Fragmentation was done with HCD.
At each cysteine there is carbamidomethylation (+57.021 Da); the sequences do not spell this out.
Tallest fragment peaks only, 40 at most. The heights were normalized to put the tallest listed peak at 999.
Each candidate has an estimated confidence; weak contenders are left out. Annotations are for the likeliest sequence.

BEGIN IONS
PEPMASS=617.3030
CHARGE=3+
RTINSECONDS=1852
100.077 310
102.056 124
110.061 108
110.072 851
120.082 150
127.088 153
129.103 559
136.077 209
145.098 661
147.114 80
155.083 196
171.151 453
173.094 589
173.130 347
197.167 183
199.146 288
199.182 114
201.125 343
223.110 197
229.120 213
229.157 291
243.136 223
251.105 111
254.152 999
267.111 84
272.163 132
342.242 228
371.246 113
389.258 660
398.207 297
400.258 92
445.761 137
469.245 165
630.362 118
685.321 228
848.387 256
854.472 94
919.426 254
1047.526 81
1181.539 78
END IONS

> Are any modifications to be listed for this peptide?
No, there is none to report.

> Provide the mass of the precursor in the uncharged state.
A neutral mass of 1848.887 Da follows from (m/z − 1.00728) × 3.

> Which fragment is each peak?
254.152 (b3-H2O) | 110.072 (H immonium) | 145.098 (a2) | 173.094 (b2) | 171.151 (int. VV-CO) | 173.130 (int. TV-CO) | 201.125 (int. TV) | 398.207 (y3) | 199.146 (int. VV) | 848.387 (y7) | 919.426 (y8) | 685.321 (y6) | 243.136 (y2-H2O) | 229.120 (int. VE) | 136.077 (Y immonium) | 223.110 (int. YS-CO) | 155.083 (b2-H2O) | 469.245 (y4) | 272.163 (b3) | 102.056 (E immonium) | 251.105 (int. YS) | 267.111 (int. HE) | 1047.526 (y9)

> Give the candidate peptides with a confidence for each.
{"ATVVESSEKAYSEAHEI": "99%"}